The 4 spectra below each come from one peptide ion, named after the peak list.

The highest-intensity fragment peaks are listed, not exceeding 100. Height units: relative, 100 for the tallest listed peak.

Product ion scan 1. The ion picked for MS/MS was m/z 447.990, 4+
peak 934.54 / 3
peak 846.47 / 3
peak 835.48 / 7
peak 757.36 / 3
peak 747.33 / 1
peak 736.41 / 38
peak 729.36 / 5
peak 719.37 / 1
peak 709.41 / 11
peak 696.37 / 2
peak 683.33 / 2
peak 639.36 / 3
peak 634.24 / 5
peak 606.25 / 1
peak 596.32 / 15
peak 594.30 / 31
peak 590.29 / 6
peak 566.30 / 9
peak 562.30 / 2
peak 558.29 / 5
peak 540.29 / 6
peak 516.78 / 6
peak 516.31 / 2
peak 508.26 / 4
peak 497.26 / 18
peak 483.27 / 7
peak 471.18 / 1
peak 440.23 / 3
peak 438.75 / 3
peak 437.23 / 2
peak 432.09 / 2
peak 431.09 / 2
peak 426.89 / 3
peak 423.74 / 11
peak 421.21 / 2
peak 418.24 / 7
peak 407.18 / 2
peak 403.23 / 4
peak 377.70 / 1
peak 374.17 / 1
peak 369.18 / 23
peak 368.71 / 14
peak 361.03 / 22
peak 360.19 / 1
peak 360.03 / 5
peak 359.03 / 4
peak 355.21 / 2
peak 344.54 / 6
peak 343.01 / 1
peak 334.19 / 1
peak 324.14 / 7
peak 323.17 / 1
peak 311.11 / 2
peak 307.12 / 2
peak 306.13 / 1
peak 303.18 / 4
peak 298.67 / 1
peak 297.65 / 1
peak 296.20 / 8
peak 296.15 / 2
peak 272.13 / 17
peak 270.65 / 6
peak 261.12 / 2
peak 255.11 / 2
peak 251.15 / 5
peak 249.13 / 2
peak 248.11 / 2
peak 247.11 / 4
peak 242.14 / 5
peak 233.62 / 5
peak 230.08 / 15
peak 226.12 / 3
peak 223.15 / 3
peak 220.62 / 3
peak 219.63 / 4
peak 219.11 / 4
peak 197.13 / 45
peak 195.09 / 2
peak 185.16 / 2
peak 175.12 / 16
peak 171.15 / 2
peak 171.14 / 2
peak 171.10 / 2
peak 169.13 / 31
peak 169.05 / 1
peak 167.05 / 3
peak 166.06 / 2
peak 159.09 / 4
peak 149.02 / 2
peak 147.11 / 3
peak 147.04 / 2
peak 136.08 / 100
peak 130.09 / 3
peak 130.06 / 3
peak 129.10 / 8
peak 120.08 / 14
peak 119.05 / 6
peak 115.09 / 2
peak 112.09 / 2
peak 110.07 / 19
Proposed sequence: RDPPQYPVVPVHLDR picked at isotope +1 (90%)
Matched intensity: 61% | Bonds covered: 12 of 14 | Protein's organism: Homo sapiens | Precursor neutral mass: 1787.931 Da (M+1 peak)
Ions assigned: 175.12 = y_1 | 403.23 = y_3 | 540.29 = y_4 | 270.65 = y_4²⁺ | 639.36 = y_5 | 736.41 = y_6 | 368.71 = y_6²⁺ | 835.48 = y_7 | 418.24 = y_7²⁺ | 934.54 = y_8 | 516.31 = y_9²⁺ | 344.54 = y_9³⁺ | 272.13 = b_2 | 369.18 = b_3 | 233.62 = b_4²⁺ | 594.30 = b_5 | 297.65 = b_5²⁺ | 757.36 = b_6 | 719.37 = y_6-NH3 | 360.19 = y_6-NH3²⁺ | 255.11 = b_2-NH3 | 566.30 = b_10-H2O²⁺ | 729.36 = a_6 | 169.13 = internal-PV-CO | 197.13 = internal-PV | 223.15 = internal-HL-CO | 226.12 = internal-PQ | 251.15 = internal-HL | 261.12 = internal-YP | 296.20 = internal-PVV | 323.17 = internal-PPQ | 334.19 = internal-PVH | 562.30 = internal-PVHLD | 110.07 = imm H | 112.09 = imm R-NH3 | 136.08 = imm Y

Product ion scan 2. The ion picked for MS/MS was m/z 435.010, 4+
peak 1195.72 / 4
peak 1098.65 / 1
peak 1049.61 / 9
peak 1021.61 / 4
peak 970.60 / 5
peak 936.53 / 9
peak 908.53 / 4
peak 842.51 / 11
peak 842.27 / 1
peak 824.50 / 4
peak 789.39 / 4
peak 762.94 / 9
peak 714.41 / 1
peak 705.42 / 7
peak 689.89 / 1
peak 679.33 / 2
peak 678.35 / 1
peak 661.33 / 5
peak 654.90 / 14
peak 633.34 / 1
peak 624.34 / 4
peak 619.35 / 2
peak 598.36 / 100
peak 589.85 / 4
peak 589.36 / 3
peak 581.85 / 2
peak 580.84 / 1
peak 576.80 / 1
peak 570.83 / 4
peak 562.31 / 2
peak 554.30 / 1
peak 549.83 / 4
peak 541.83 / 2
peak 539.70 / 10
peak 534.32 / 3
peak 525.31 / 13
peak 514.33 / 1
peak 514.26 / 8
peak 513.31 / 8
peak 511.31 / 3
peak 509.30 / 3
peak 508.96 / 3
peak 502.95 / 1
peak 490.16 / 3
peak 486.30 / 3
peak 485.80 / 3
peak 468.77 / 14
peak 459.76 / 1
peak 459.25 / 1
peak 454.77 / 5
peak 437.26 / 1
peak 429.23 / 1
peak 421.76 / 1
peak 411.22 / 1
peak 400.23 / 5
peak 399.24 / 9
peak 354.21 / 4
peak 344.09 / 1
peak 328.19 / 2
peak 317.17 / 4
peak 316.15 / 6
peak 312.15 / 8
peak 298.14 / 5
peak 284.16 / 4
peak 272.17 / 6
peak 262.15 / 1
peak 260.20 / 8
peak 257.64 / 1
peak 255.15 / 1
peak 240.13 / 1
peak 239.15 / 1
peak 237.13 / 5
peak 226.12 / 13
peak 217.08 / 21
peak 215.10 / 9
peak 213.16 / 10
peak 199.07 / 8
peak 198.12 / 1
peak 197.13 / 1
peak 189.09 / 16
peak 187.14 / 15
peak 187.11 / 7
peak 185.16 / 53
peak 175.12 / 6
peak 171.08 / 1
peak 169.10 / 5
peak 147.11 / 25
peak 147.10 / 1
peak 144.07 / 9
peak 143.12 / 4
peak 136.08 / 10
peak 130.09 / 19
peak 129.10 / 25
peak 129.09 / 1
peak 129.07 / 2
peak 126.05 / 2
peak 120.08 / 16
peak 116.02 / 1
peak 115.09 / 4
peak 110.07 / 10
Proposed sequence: LVDTLPQKPRESIIK (99%)
Matched intensity: 64% | Bonds covered: 11 of 14 | Protein's organism: Homo sapiens | Precursor neutral mass: 1736.011 Da
Ions assigned: 147.11 = y_1 | 260.20 = y_2 | 187.14 = y_3²⁺ | 589.36 = y_5 | 842.51 = y_7 | 421.76 = y_7²⁺ | 970.60 = y_8 | 485.80 = y_8²⁺ | 1098.65 = y_9 | 549.83 = y_9²⁺ | 1195.72 = y_10 | 598.36 = y_10²⁺ | 399.24 = y_10³⁺ | 654.90 = y_11²⁺ | 705.42 = y_12²⁺ | 762.94 = y_13²⁺ | 508.96 = y_13³⁺ | 213.16 = b_2 | 328.19 = b_3 | 429.23 = b_4 | 129.10 = y_1-H2O | 130.09 = y_1-NH3 | 824.50 = y_7-H2O | 589.85 = y_10-NH3²⁺ | 411.22 = b_4-H2O | 185.16 = a_2 | 187.11 = internal-VD-CO | 189.09 = internal-DT-CO | 198.12 = internal-PQ-CO | 199.07 = internal-DT-H2O | 215.10 = internal-VD | 217.08 = internal-DT | 226.12 = internal-PQ | 298.14 = internal-VDT-H2O | 316.15 = internal-VDT | 354.21 = internal-PQK | 486.30 = y_8²⁺ M+1 | 509.30 = y_13³⁺ M+1

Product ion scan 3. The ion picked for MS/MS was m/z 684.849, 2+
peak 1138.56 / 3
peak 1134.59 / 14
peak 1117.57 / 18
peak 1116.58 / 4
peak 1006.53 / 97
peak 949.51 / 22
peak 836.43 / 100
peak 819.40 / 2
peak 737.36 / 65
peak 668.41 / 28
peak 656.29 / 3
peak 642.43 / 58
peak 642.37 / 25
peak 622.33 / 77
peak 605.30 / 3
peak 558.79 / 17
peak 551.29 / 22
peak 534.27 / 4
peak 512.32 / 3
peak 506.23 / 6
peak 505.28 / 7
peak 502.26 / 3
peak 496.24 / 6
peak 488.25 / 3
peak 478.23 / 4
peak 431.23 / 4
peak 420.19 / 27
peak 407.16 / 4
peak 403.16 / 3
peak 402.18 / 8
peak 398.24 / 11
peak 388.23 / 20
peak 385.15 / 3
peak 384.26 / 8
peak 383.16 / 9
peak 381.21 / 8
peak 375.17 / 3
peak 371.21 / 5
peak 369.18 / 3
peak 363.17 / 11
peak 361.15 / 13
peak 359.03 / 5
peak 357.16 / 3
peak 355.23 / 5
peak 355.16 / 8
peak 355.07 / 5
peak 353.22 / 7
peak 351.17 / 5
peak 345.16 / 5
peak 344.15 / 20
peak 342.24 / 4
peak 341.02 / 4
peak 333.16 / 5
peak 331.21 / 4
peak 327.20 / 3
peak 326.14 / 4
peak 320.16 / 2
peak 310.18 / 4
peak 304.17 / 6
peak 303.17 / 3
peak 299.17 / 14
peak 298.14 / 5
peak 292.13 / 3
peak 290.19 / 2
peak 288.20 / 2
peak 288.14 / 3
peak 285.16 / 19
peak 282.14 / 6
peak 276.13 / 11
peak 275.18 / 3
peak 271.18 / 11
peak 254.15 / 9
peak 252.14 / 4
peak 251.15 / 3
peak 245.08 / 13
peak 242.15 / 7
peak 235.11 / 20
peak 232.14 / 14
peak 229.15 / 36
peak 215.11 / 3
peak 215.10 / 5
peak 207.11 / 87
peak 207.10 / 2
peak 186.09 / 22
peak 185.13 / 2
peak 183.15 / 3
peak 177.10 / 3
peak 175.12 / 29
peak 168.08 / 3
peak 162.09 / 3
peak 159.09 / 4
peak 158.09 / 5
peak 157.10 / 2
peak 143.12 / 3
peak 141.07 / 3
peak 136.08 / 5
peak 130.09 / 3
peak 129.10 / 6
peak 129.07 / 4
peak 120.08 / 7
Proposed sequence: SFQGIVDAYGVGR (99%)
Matched intensity: 64% | Bonds covered: 11 of 12 | Protein's organism: Homo sapiens | Precursor neutral mass: 1367.683 Da
Ions assigned: 175.12 = y_1 | 232.14 = y_2 | 331.21 = y_3 | 388.23 = y_4 | 551.29 = y_5 | 622.33 = y_6 | 737.36 = y_7 | 836.43 = y_8 | 949.51 = y_9 | 1006.53 = y_10 | 1134.59 = y_11 | 235.11 = b_2 | 363.17 = b_3 | 420.19 = b_4 | 158.09 = y_1-NH3 | 215.11 = y_2-NH3 | 371.21 = y_4-NH3 | 534.27 = y_5-NH3 | 605.30 = y_6-NH3 | 819.40 = y_8-NH3 | 1116.58 = y_11-H2O | 1117.57 = y_11-NH3 | 558.79 = y_11-H2O²⁺ | 345.16 = b_3-H2O | 402.18 = b_4-H2O | 403.16 = b_4-NH3 | 207.11 = a_2 | 129.10 = internal-GV-CO | 157.10 = internal-GV | 186.09 = internal-QG | 215.10 = internal-VD | 276.13 = internal-FQ | 292.13 = internal-AYG | 299.17 = internal-QGI | 320.16 = internal-YGV | 333.16 = internal-FQG | 398.24 = internal-QGIV | 407.16 = internal-DAYG | 120.08 = imm F | 136.08 = imm Y

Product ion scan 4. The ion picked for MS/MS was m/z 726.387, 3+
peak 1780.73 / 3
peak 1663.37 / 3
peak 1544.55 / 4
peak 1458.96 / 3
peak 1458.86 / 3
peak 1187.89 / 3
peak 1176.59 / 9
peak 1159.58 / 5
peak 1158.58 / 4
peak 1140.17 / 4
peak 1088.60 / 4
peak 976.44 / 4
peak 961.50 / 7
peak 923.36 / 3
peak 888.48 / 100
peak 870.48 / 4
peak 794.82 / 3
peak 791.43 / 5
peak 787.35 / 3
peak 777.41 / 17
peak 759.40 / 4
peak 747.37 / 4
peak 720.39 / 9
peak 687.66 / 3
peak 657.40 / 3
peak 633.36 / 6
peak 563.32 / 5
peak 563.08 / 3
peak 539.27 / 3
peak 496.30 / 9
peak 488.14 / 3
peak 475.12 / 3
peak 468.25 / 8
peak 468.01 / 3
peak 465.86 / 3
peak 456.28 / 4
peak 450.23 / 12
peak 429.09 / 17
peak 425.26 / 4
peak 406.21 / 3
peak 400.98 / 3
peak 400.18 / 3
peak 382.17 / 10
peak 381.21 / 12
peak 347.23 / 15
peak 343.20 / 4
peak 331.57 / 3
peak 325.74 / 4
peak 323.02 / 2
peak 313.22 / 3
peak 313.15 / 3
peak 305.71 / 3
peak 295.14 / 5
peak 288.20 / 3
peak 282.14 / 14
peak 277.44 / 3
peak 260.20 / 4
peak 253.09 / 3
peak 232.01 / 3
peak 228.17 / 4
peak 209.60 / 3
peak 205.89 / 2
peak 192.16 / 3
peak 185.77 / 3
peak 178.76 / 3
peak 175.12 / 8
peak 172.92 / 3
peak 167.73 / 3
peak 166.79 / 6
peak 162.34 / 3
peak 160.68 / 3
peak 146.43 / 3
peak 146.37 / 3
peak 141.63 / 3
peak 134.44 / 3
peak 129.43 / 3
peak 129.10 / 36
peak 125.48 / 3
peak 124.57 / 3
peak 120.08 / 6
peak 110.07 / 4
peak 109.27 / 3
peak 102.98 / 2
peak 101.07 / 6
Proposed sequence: KVDLSFSPSQSLPASHAHLR (99%)
Matched intensity: 46% | Bonds covered: 15 of 19 | Protein's organism: Homo sapiens | Precursor neutral mass: 2176.139 Da
Ions assigned: 175.12 = y_1 | 288.20 = y_2 | 425.26 = y_3 | 496.30 = y_4 | 633.36 = y_5 | 720.39 = y_6 | 791.43 = y_7 | 888.48 = y_8 | 1088.60 = y_10 | 228.17 = b_2 | 343.20 = b_3 | 456.28 = b_4 | 777.41 = b_7 | 961.50 = b_9 | 1176.59 = b_11 | 870.48 = y_8-H2O | 759.40 = b_7-H2O | 1158.58 = b_11-H2O | 1159.58 = b_11-NH3 | 295.14 = internal-PSQ-H2O | 313.15 = internal-PSQ | 400.18 = internal-SPSQ | 101.07 = imm Q | 110.07 = imm H | 120.08 = imm F

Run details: The sample was sourced from Homo sapiens. Peptide fragmentation: HCD.